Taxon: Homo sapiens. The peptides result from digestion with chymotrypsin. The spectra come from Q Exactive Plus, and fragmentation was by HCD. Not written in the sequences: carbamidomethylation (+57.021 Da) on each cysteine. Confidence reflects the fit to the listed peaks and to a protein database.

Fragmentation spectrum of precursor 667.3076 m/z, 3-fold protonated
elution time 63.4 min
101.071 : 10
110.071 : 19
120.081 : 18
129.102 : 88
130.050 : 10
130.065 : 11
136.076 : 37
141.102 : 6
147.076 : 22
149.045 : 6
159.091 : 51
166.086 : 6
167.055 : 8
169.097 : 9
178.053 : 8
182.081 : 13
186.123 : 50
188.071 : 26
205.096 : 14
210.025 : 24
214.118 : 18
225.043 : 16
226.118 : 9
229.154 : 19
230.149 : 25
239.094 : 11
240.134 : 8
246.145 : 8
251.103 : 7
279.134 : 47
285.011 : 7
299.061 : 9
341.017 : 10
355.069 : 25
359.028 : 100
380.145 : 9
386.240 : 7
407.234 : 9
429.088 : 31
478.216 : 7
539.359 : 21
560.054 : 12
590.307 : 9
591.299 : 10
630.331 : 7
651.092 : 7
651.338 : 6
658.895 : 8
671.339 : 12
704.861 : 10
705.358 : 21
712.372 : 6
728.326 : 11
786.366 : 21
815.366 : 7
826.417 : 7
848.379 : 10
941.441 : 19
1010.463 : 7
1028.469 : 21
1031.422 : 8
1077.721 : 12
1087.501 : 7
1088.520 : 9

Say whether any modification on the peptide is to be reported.
None.

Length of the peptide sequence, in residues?
16 residues in total.

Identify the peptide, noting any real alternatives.
NVIRNDNDSWDYTKPY (high, 99%)

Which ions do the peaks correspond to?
{"Imm-Y": 136.076, "Imm-W": 159.091, "y1": 182.081, "a2": 186.123, "b2": 214.118, "y2": 279.134, "int. DYT": 380.145, "y7-NH3²⁺": 478.216, "y5": 671.339, "b6": 712.372, "y6": 786.366, "b7": 826.417, "b8": 941.441, "b9-H2O": 1010.463, "b9": 1028.469}

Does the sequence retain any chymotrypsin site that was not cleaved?
2; cleavage was missed after W10 and Y12.